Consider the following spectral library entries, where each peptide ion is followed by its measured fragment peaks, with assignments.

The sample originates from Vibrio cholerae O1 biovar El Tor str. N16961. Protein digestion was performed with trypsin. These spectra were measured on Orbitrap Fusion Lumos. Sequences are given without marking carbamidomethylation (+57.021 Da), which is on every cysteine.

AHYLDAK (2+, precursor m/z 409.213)
103.559 8
110.071 21 Imm-H
111.187 8
115.729 7
117.830 8
118.889 7
126.402 7
129.102 34 y1-H2O
130.086 12 y1-NH3
136.076 21 Imm-Y
143.117 28
147.112 18 y1
155.753 9
168.311 10
169.630 9
175.118 14
176.183 10
178.359 14
183.112 21
200.139 12 y2-H2O
209.104 46 b2
218.149 33 y2
229.001 100
247.012 18
271.026 96
357.931 32
372.167 12 b3
482.268 11
543.288 20
590.322 13
609.322 12 y5
Match confidence: highly likely, 95%

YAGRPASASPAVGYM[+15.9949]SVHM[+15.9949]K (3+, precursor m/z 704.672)
110.072 22 Imm-H
129.102 35 y1-H2O
136.076 44 Imm-Y
147.113 31 y1
169.097 18 internal PA
207.112 28 a2
235.107 29 b2
294.148 20 y2
422.212 23 b9-H2O 2+
431.211 39 y3
479.743 27 b10 2+
501.261 39
515.262 30 b11 2+
544.258 19
547.276 21
551.785 19
615.288 23
617.309 19 y5
626.304 18 y11 2+
694.350 34
695.846 19
696.343 22
714.366 20
764.349 18 y6
774.392 21 b8
793.420 45
833.433 22 a9
843.402 29 b9-H2O
856.430 19
861.420 100 b9
863.408 24 y7-CH4SO
864.455 59
920.426 53 y8-CH4SO
927.410 19 y7
984.425 70 y8
1001.513 45 a11
1019.502 18 y9-CH4SO
1029.512 76 b11
1083.498 18 y9
1185.605 19 b13
Match confidence: almost certain, 99%